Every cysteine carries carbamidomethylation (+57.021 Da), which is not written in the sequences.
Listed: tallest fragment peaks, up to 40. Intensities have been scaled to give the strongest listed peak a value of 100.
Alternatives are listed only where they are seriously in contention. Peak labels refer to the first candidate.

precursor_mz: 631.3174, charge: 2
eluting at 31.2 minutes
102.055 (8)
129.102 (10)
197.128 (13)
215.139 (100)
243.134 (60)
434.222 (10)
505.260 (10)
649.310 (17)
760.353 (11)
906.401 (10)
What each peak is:
ion	m/z
y(4)	434.222
y(5)	505.260
y(7)	649.310
y(9)	906.401
b(2)	243.134
y(1)-H2O	129.102
y(8)-NH3	760.353
a(1)	102.055
a(2)	215.139
Matches:
1. ELLEQGSAGTEK: strong, 90%
Mods: none; Chemical formula: C52H88N14O22; Precursor mass error: +0.4 ppm; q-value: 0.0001; Measured neutral mass: 1260.620 Da; Order not shown by the fragments: E1-L2, E4-Q5, G6-S7, G9-K12

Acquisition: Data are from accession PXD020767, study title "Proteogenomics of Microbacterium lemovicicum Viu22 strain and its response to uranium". The sample was taken from Microbacterium sp. LEw-1055. The sample: strain: Viu22. Protein digestion was performed with trypsin. These spectra were measured on Q Exactive HF.